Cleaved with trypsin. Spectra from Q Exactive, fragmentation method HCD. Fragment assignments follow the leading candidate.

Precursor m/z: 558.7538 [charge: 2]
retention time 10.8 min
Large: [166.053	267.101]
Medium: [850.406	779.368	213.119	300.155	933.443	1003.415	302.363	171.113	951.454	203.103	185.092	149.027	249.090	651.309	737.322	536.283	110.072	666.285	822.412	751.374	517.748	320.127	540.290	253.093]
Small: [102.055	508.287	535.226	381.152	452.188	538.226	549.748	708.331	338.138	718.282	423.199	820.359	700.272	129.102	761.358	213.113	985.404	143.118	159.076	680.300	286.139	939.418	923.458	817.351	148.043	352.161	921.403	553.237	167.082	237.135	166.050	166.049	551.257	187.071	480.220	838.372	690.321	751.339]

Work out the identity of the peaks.
| m/z | ion |
|---|---|
| 166.053 | y1 |
| 267.101 | y2 |
| 338.138 | y3 |
| 718.282 | y7 |
| 817.351 | y8 |
| 1003.415 | y10 |
| 171.113 | b2 |
| 300.155 | b3 |
| 536.283 | b5 |
| 651.309 | b6 |
| 708.331 | b7 |
| 779.368 | b8 |
| 850.406 | b9 |
| 951.454 | b10 |
| 148.043 | y1-H2O |
| 203.103 | y2-CH4SO |
| 249.090 | y2-H2O |
| 320.127 | y3-H2O |
| 700.272 | y7-H2O |
| 939.418 | y10-CH4SO |
| 985.404 | y10-H2O |
| 690.321 | b7-H2O |
| 761.358 | b8-H2O |
| 933.443 | b10-H2O |
| 143.118 | a2 |
| 508.287 | a5 |
| 751.374 | a8 |
| 822.412 | a9 |
| 923.458 | a10 |
| 549.748 | precursor-H2O^2 |
| 159.076 | GE-CO internal |
| 187.071 | GE internal |
| 237.135 | VH internal |
| 253.093 | HD internal |
| 286.139 | GEV internal |
| 352.161 | VHD internal |
| 381.152 | HDGA internal |
| 423.199 | GEVH internal |
| 102.055 | imm E |
| 110.072 | imm H |

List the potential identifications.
{"IGEVHDGAATM[Oxidation]": "secure, 99%"}

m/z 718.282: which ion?
You are looking at y7 at m/z 718.282, which corresponds to the last 7 residues (HDGAATM), charge 1+.

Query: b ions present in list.
b2, b3, b5, b6, b7, b8, b9 and b10.

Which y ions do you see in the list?
y1, y2, y3, y7, y8 and y10.

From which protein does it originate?
Elongation factor G (fusA, Q5ZYP6), residues 38 to 48.